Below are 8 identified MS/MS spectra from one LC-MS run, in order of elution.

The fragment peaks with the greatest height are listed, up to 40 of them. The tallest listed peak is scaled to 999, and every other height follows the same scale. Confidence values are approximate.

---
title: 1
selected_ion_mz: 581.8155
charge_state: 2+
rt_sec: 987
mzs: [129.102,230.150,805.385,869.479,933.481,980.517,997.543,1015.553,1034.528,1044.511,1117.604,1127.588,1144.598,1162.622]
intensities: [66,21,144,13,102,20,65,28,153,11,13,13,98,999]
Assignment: KTKPREEQF [99%]
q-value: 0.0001
Peak annotations: b2 (230.150) | y6 (805.385) | b7 (869.479) | y7 (933.481) | b8-NH3 (980.517) | b8 (997.543) | y8 (1034.528) | p (1162.622)

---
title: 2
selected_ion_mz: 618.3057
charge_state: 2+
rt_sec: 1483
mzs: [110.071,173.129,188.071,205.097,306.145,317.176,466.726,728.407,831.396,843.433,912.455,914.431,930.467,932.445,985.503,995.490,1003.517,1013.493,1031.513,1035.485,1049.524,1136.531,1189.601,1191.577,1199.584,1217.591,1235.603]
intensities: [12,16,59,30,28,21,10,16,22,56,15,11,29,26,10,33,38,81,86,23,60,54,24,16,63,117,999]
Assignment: VTQRKDDSTW [99%]
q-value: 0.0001; Protein match: Sp110 nuclear body protein (SP110, Q9HB58)
Peak annotations: a2 (173.129) | y1 (205.097) | y2 (306.145) | b6 (728.407) | b7 (843.433) | b8-H2O (912.455) | b8 (930.467) | a9 (1003.517) | b9-H2O (1013.493) | b9 (1031.513) | y8 (1035.485) | y9 (1136.531) | p (1235.603)

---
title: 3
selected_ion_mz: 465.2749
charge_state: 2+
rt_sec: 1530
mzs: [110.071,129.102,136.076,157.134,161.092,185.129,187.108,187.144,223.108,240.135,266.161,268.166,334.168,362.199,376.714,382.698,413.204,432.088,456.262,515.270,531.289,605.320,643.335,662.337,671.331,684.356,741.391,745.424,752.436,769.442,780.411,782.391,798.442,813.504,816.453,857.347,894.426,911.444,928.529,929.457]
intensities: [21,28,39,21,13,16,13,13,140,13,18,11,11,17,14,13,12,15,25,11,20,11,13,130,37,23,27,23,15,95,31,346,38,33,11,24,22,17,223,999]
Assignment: IATLQKNAA [90%]
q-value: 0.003; Protein match: RNA-binding protein 47 (RBM47, A0AV96)
Peak annotations: a2 (157.134) | y2 (161.092) | b2 (185.129) | b3-H2O (268.166) | b7-NH3++ (376.714) | p-H2O++ (456.262) | y5 (531.289) | y7 (745.424) | b7-NH3 (752.436) | y8-H2O (798.442) | y8 (816.453)

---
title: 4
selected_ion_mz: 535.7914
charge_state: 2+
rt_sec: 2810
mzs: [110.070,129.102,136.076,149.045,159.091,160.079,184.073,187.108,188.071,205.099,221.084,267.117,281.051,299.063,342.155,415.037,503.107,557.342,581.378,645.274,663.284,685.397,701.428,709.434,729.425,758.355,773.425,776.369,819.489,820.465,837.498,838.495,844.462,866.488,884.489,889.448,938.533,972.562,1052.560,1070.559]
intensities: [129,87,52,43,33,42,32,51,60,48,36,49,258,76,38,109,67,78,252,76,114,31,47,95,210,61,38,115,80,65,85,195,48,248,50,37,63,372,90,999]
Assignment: LTSRVTAHW [90%]
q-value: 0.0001; Protein match: Leucine-rich repeat and WD repeat-containing protein 1 (LRWD1, Q9UFC0)
Peak annotations: H immonium (110.070) | W immonium (159.091) | y1 (205.099) | y2 (342.155) | b5 (557.342) | a7 (701.428) | b7 (729.425) | a8 (838.495) | b8 (866.488)

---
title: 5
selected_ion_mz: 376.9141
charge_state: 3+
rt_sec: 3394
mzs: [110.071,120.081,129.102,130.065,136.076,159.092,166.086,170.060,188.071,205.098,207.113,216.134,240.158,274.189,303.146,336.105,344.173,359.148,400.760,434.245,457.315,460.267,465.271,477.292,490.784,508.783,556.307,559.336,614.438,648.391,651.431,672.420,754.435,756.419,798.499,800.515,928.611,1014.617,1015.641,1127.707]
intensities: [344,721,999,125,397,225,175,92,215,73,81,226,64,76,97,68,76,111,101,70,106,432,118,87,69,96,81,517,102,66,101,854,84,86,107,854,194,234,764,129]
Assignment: LSKKLVVRW [99%]
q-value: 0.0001; Protein match: Probable RNA-binding protein 18 (RBM18, Q96H35)
Peak annotations: W immonium (159.092) | y1 (205.098) | SK internal (216.134) | y2-NH3 (344.173) | y6++ (400.760) | b4 (457.315) | y3 (460.267) | y4 (559.336) | y5 (672.420) | y6 (800.515) | y7 (928.611) | y8 (1015.641)

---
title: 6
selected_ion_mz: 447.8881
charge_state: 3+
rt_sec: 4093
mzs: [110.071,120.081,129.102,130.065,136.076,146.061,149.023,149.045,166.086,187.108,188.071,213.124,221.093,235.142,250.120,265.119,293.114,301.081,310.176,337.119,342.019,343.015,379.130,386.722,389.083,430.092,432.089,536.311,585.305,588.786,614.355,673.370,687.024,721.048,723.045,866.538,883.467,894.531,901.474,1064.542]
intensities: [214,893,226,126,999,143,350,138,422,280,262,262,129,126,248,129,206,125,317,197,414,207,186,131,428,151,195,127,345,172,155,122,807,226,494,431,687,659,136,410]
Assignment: NYYEVHKELF [99%]
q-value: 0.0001; Protein match: Protein regulator of cytokinesis 1 (PRC1, O43663)
Peak annotations: H immonium (110.071) | F immonium (120.081) | Y immonium (136.076) | y1 (166.086) | a2 (250.120) | y6++ (386.722) | y4 (536.311) | b9++ (588.786) | y5 (673.370) | y7-H2O (883.467) | y7 (901.474) | y8 (1064.542)

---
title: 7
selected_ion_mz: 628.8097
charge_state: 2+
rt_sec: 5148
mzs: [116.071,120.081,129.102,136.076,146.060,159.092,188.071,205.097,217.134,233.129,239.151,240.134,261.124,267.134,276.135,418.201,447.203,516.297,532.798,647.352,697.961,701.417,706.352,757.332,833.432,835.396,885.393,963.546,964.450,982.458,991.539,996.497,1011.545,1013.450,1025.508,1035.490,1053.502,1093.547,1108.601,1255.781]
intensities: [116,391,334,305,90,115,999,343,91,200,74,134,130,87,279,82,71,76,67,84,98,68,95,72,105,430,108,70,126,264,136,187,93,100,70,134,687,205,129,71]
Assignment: YPYWFQQKP [99%]
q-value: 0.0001; Protein match: Immunoglobulin lambda variable 7-46 (IGLV7-46, A0A075B6I9)
Peak annotations: y1 (116.071) | F immonium (120.081) | Y immonium (136.076) | W immonium (159.092) | a2 (233.129) | b2 (261.124) | PYW internal (447.203) | y5 (647.352) | b5 (757.332) | y6 (833.432) | b6 (885.393) | y7 (996.497) | b7 (1013.450) | y8 (1093.547)
Likely also present: KSFGSAQEFAW (2+, m/z 629.30): y1 (205.097) | y2 (276.135) | b7 (706.352) | b8 (835.396) | b9 (982.458) | b10 (1053.502)

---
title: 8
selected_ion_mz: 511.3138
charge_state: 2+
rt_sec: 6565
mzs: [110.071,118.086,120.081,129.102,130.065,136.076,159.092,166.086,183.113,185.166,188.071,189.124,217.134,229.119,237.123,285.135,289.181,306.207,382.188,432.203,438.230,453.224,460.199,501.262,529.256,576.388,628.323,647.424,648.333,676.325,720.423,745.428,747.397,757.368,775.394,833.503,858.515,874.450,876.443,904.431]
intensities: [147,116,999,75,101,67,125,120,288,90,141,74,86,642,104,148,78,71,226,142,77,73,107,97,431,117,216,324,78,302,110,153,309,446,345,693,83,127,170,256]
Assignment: LVLHLAWVA [90%]
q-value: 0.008; Protein match: Latexin (LXN, Q9BS40)
Peak annotations: H immonium (110.071) | W immonium (159.092) | a2 (185.166) | y2 (189.124) | b5 (576.388) | b6 (647.424) | b7 (833.503)
Likely also present: FPFHFVEV (2+, m/z 511.26): y1 (118.086) | b4 (529.256) | b5 (676.325) | b6 (775.394) | y7 (874.450) | b7 (904.431)

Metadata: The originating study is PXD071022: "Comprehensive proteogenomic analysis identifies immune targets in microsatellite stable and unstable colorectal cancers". The sample is from Homo sapiens. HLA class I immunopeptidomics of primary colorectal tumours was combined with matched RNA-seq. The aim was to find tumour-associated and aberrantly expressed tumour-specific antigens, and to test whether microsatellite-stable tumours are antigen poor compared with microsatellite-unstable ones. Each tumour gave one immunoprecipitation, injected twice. Recorded for this sample: material: primary tumor tissue (colon); clinical group: colorectal adenocarcinoma; extract: HLA class I peptides (W6/32 immunoprecipitation). Protease digestion: not performed. Tandem mass spectra were obtained on Orbitrap Ascend.